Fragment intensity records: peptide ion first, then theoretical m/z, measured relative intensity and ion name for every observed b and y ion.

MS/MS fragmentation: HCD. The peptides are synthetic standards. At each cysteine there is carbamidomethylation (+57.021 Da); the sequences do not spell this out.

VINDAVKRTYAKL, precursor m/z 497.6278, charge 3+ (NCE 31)
132.102 40 y(1)
213.160 110 b(2)
260.197 50 y(2)
327.203 10 b(3)
331.234 20 y(3)
489.808 20 y(8)^2+
525.327 90 y(9)^2+
582.840 110 y(10)^2+
639.862 999 y(11)^2+
680.391 40 b(12)^2+
696.404 300 y(12)^2+
751.446 20 y(6)
879.541 30 y(7)
978.609 20 y(8)

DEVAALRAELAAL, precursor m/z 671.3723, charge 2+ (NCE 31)
132.102 340 y(1)
203.139 639 y(2)
245.077 999 b(2)
274.176 80 y(3)
344.145 400 b(3)
387.260 30 y(4)
413.725 20 b(8)^2+
415.182 170 b(4)
478.246 270 b(9)^2+
486.219 90 b(5)
534.788 190 b(10)^2+
570.306 80 b(11)^2+
599.304 20 b(6)
605.825 20 b(12)^2+
743.441 120 y(7)
755.405 80 b(7)
826.442 60 b(8)
856.525 150 y(8)
927.562 240 y(9)
955.484 480 b(9)
998.599 430 y(10)
1068.568 380 b(10)
1097.668 90 y(11)
1139.605 579 b(11)
1210.643 230 b(12)

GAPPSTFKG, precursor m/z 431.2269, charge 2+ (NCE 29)
129.066 60 b(2)
204.134 40 y(2)
226.119 20 b(3)
318.671 160 y(6)^2+
351.203 20 y(3)
367.198 999 y(7)^2+
452.250 20 y(4)
539.282 70 y(5)
636.335 400 y(6)
733.388 240 y(7)

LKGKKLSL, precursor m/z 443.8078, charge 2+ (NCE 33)
132.102 90 y(1)
219.134 180 y(2)
242.186 140 b(2)
299.208 50 b(3)
323.218 10 y(6)^2+
332.218 10 y(3)
334.745 30 b(6)^2+
378.261 130 b(7)^2+
387.266 869 y(7)^2+
427.303 410 b(4)
460.313 200 y(4)
555.398 100 b(5)
588.408 60 y(5)
645.429 999 y(6)
668.482 70 b(6)
755.514 50 b(7)
773.524 300 y(7)

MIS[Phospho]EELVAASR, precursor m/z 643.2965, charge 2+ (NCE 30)
175.119 350 y(1)
245.132 400 b(2)
262.151 150 y(2)
333.188 280 y(3)
404.225 939 y(4)
412.130 120 b(3)
503.294 839 y(5)
616.378 989 y(6)
745.420 669 y(7)
874.463 370 y(8)
1041.461 999 y(9)

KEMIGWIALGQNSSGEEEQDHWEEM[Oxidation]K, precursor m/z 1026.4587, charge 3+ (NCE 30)
147.113 259 y(1)
258.145 481 b(2)
294.148 592 y(2)
389.185 555 b(3)
423.191 259 y(3)
438.189 74 y(6)^2+
502.269 592 b(4)
552.233 407 y(4)
559.291 333 b(5)
624.253 37 y(9)^2+
714.869 148 b(13)^2+
738.313 555 y(5)
745.370 814 b(6)
781.807 74 y(12)^2+
825.323 259 y(13)^2+
858.454 999 b(7)
868.839 185 y(14)^2+
875.372 407 y(6)
925.860 185 y(15)^2+
929.491 925 b(8)
989.890 74 y(16)^2+
990.399 222 y(7)
1018.400 518 y(17)^2+
1042.575 777 b(9)
1074.942 444 y(18)^2+
1099.597 222 b(10)
1110.461 629 y(19)^2+
1118.457 185 y(8)
1167.003 333 y(20)^2+
1170.532 148 b(21)^2+
1227.655 259 b(11)
1247.500 222 y(9)
1263.571 74 b(22)^2+
1288.553 333 y(22)^2+
1345.095 74 y(23)^2+
1376.542 259 y(10)
1562.606 185 y(12)

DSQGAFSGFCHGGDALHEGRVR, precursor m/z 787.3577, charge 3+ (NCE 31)
175.119 110 y(1)
203.066 50 b(2)
244.159 40 y(4)^2+
331.125 50 b(3)
388.146 90 b(4)
459.183 70 b(5)
469.270 140 y(8)^2+
487.310 60 y(4)
583.805 100 y(11)^2+
652.334 120 y(12)^2+
732.350 120 y(13)^2+
805.884 70 y(14)^2+
834.395 380 y(15)^2+
877.911 749 y(16)^2+
937.533 120 y(8)
951.445 999 y(17)^2+
986.963 340 y(18)^2+
1015.474 959 y(19)^2+
1079.503 80 y(20)^2+

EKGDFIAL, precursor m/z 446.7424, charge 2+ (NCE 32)
132.102 999 y(1)
203.139 659 y(2)
258.145 90 b(2)
315.166 20 b(3)
430.193 100 b(4)
577.262 280 b(5)
690.346 150 b(6)
761.383 70 b(7)

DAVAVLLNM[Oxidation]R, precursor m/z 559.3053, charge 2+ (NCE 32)
175.119 60 y(1)
187.071 649 b(2)
286.140 929 b(3)
322.154 30 y(2)
331.686 30 y(5)^2+
357.177 749 b(4)
381.221 40 y(6)^2+
436.197 330 y(3)
456.245 210 b(5)
549.281 609 y(4)
569.329 50 b(6)
662.365 999 y(5)
761.434 689 y(6)
832.471 979 y(7)
931.539 70 y(8)

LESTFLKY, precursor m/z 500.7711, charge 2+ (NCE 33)
182.081 939 y(1)
243.134 799 b(2)
310.176 939 y(2)
330.166 100 b(3)
423.260 250 y(3)
570.329 240 y(4)
578.282 110 b(5)
671.376 150 y(5)
758.408 999 y(6)
819.461 80 b(7)
887.451 450 y(7)

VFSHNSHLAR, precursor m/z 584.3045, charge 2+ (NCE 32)
175.119 139 y(1)
246.156 114 y(2)
247.144 190 b(2)
359.240 63 y(3)
417.720 632 y(7)^2+
461.236 999 y(8)^2+
461.730 367 b(8)^2+
496.299 114 y(4)
534.770 480 y(9)^2+
583.331 329 y(5)
697.374 759 y(6)
809.369 89 b(7)
834.433 240 y(7)
921.465 619 y(8)
922.453 202 b(8)

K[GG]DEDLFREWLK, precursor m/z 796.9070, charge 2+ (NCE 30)
147.113 999 y(1)
260.197 380 y(2)
358.172 509 b(2)
446.276 250 y(3)
487.215 260 b(3)
575.319 230 y(4)
602.242 360 b(4)
618.325 509 y(9)^2+
667.312 619 b(9)^2+
723.854 430 b(10)^2+
878.488 320 y(6)
991.572 529 y(7)
1106.599 280 y(8)
1147.538 400 b(8)
1235.642 649 y(9)
1333.617 649 b(9)
1350.669 350 y(10)
1446.701 490 b(10)

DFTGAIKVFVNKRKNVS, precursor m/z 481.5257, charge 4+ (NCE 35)
106.050 60 y(1)
205.118 20 y(2)
263.103 130 b(2)
364.150 10 b(3)
366.230 10 y(6)^2+
397.572 20 y(10)^3+
423.251 20 y(7)^2+
440.270 40 y(11)^3+
447.256 10 y(4)
472.785 140 y(8)^2+
477.965 50 y(12)^3+
501.644 90 y(13)^3+
520.651 539 y(14)^3+
546.320 210 y(9)^2+
554.333 999 y(15)^3+
595.854 210 y(10)^2+
603.357 50 y(5)
659.901 190 y(11)^2+
716.443 80 y(12)^2+
751.962 40 y(13)^2+
780.473 60 y(14)^2+
845.495 20 y(7)